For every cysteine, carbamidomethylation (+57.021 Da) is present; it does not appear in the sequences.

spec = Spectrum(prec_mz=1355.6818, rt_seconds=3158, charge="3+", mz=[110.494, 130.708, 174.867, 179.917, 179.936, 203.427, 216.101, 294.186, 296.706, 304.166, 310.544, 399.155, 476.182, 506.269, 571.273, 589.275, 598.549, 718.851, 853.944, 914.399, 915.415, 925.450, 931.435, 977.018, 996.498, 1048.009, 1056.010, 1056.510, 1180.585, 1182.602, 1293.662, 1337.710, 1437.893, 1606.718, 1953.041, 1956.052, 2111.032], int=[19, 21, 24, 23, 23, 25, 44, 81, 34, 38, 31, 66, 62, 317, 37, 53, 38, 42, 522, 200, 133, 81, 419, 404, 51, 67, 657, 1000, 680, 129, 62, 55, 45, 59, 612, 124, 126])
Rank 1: KLLSLGFLAQDSVPAEKRNTEMLDNLPSAGSQFPDFK via the M+1 peak
Estimated confidence: 0.25
Other contenders: KLLSLGFLAQDSVPAEKRNTEMLDN(+0.98)LPSAGSQFPDFK (0.15); KLLSLGFLAQDSVPAEKRN(+0.98)TEMLDNLPSAGSQFPDFK (0.10); KLLSLGFLAQ(+0.98)DSVPAEKRNTEMLDNLPSAGSQFPDFK (0.05); other (0.45)
Identified fragments, assuming the first: 1056.510 y(19)^2+i; 1180.585 y(11); 1056.010 y(19)^2; 506.269 y(4); 2111.032 y(19); 294.186 y(2); 925.450 y(8); 1293.662 y(12); 996.498 y(9); 216.101 SAG internal

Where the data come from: Species of origin: Homo sapiens. Protease: trypsin. Precursors were fragmented using HCD.